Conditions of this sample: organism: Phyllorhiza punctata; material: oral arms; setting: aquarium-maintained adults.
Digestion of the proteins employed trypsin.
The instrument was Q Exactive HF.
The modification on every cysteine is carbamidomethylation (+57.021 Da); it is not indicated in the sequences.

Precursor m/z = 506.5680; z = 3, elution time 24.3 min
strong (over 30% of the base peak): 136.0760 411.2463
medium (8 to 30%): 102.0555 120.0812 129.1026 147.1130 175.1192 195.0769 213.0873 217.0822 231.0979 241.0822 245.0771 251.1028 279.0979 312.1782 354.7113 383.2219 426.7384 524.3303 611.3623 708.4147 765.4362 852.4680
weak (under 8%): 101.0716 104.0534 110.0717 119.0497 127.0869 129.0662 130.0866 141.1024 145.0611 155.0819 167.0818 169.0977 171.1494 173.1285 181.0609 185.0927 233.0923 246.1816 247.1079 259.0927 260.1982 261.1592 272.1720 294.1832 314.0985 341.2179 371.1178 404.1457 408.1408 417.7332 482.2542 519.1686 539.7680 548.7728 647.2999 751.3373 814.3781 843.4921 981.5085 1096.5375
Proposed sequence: DEYEESGPSIVHR
Certainty: firm, 99%
PTMs: none; Precursor error: +1.8 ppm; Intensity explained: 70%; Neutral mass: 1516.682 Da
Peak annotations: 175.1192 is y1, 312.1782 is y2, 411.2463 is y3, 524.3303 is y4, 611.3623 is y5, 708.4147 is y6, 354.7113 is y6(2+), 765.4362 is y7, 383.2219 is y7(2+), 852.4680 is y8, 426.7384 is y8(2+), 981.5085 is y9, 245.0771 is b2, 408.1408 is b3, 417.7332 is y8-H2O(2+), 482.2542 is y9-H2O(2+), 519.1686 is b4-H2O, 217.0822 is a2, 127.0869 is int. GP-CO, 145.0611 is int. SG, 155.0819 is int. GP, 167.0818 is int. PS-H2O, 185.0927 is int. PS, 231.0979 is int. EE-CO, 241.0822 is int. EE-H2O, 259.0927 is int. EE, 102.0555 is imm. E, 110.0717 is imm. H, 136.0760 is imm. Y